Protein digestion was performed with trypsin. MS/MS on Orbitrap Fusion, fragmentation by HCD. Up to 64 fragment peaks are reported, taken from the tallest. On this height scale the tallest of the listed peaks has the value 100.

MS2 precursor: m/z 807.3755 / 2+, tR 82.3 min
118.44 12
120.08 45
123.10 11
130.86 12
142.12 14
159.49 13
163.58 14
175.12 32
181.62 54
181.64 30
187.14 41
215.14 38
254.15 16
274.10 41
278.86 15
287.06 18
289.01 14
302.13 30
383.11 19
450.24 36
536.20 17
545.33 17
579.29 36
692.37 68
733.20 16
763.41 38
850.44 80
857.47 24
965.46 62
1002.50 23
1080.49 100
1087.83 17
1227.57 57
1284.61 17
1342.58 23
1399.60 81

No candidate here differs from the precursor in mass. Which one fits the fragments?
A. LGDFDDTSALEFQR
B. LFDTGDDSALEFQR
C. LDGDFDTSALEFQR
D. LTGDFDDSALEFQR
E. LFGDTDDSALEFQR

D (LTGDFDDSALEFQR). Matched b and y ions: 6 for A, 8 for B, 6 for C, 12 for D and 8 for E.

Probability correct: 0.99
Peak identities: y9 1080.49 | y12 1399.60 | y7 850.44 | y5 692.37 | y8 965.46 | y10 1227.57 | immonium F 120.08 | a2 187.14 | int. TGD 274.10 | y6 763.41 | b2 215.14 | y4 579.29 | y3 450.24 | y1 175.12 | y11 1342.58 | b3-H2O 254.15